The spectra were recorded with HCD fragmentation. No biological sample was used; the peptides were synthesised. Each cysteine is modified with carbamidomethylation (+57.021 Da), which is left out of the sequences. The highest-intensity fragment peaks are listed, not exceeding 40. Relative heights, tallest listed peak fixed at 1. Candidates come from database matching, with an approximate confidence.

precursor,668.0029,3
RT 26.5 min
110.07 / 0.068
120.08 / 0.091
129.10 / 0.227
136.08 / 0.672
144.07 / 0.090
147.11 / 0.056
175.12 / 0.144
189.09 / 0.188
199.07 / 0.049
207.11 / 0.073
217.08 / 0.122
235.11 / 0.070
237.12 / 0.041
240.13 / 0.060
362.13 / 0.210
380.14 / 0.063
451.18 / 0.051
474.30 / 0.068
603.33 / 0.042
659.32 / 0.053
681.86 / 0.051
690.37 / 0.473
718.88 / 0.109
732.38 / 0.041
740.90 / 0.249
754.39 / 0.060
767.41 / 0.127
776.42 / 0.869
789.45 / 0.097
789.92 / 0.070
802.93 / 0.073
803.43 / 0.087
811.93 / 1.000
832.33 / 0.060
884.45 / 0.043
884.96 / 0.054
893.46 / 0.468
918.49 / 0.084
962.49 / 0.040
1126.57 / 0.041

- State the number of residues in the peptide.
  The peptide is 18 residues long.

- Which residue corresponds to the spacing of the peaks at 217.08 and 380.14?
  A gap of 163.06 fits tyrosine (Y), residue mass 163.06.

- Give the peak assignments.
  175.12: y1+ +R
474.30: y4+ +ISV
690.37: y6+ +SE
789.45: y7+ +V
918.49: y8+ +E
740.90: y13++
776.42: y14++ +A
811.93: y15++ +A
893.46: y16++ +Y
217.08: b2+ +DT
380.14: b3+ +Y
451.18: b4+ +A
681.86: y12-NH3++
732.38: y13-NH3++
767.41: y14-H2O++
802.93: y15-H2O++
884.45: y16-H2O++
884.96: y16-NH3++
199.07: b2-H2O+
362.13: b3-H2O+
189.09: a2+
207.11: internal YA-CO
235.11: internal YA
110.07: Imm-H
136.08: Imm-Y
803.43: y15-H2O++ isotope

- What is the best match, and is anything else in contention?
  DTYAATPRAHEVSEISVR (firm)

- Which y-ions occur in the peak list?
  y1, y4, y6, y7, y8, y13, y14, y15 and y16.